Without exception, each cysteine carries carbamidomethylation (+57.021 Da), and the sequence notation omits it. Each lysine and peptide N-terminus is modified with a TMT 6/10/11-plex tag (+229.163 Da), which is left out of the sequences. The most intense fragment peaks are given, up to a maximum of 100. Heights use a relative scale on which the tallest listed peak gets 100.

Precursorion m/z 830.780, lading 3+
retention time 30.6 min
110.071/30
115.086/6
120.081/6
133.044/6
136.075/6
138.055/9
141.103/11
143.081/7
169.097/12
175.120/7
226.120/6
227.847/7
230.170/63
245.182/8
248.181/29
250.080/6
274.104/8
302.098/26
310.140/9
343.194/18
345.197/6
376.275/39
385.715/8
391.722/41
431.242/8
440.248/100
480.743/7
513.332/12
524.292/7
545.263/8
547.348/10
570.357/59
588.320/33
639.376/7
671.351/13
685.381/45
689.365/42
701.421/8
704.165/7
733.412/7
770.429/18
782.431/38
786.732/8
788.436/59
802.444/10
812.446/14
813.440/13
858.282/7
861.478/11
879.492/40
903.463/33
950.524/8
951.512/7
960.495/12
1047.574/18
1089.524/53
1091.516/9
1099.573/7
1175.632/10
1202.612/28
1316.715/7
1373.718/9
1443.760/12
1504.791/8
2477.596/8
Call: DSGVTVN[+0.9840]GELIGAPAPPN[+0.9840]GHK
Est. probability: 99%
Matched intensity: 75%
Cleavages seen: 17 of 20
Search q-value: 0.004
Protein match: Inter-alpha-trypsin inhibitor heavy chain H5 (ITIH5, Q86UX2)
Location: 715-735
Neutral mass: 2489.318 Da
Order not shown by the fragments: S2-V4, G12-A13
Peak labels: 110.071 [immonium H], 141.103 [AP-CO internal], 169.097 [AP internal], 226.120 [GAP internal], 230.170 [cleaved tag], 302.098 [N[+0.9840]GE internal], 310.140 [PPN[+0.9840] internal], 343.194 [y4++], 345.197 [b1], 376.275 [y1], 391.722 [y5++], 440.248 [y6++], 513.332 [y2], 524.292 [y8++], 570.357 [y3], 588.320 [b4], 671.351 [b5-H2O], 685.381 [y4], 689.365 [b5], 770.429 [b6-H2O], 782.431 [y5], 788.436 [b6], 879.492 [y6], 903.463 [b7], 950.524 [y7], 960.495 [b8], 1047.574 [y8], 1089.524 [b9], 1175.632 [y10], 1202.612 [b10], 1443.760 [b13]

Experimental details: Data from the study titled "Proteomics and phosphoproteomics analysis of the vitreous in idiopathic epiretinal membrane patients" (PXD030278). The material is from Homo sapiens. The study characterizes the vitreous proteome and phosphoproteome of patients with idiopathic epiretinal membrane, compared with patients with idiopathic macular hole as controls, to find fibrosis-related biomarkers and therapeutic targets. Samples were TMT-labelled and pooled, with parallel reaction monitoring used for verification. Sample details: material: vitreous humor. enzyme=trypsin. Which instrument and fragmentation? Orbitrap Exploris 480 and HCD.